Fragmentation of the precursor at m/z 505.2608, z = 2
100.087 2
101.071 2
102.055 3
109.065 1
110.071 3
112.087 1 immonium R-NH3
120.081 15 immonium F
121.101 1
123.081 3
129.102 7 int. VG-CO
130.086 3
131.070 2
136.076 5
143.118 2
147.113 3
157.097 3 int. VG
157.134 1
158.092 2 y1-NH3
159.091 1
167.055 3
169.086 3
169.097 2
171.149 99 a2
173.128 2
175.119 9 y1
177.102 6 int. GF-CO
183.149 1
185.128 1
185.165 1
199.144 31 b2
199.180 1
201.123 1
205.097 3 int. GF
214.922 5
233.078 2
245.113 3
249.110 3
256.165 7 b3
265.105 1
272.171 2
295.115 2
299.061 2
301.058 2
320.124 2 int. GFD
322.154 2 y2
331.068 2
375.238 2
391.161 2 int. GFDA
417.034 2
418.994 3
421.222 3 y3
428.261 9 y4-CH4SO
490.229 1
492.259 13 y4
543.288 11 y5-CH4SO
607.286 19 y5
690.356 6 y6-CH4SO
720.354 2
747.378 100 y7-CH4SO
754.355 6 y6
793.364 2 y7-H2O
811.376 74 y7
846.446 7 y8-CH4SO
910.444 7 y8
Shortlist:
  VVGFDAVM(ox)R	0.99
Molecular formula: C44H72N12O13S | Precursor error: +0.8 ppm | Bond coverage: 8 of 8 | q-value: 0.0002 | Species: Homo sapiens

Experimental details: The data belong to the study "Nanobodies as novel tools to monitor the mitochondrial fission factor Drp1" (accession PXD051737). The analysed material came from Homo sapiens. Experimental condition: strain: U2OS; material: cell lysate pull-down (bound fraction); extract: nanotrap immunoprecipitation. The protease used was trypsin. Instrument = Q Exactive HF. The peak lists were processed by MaxQuant, which moves fragments of known charge to their 1+ m/z.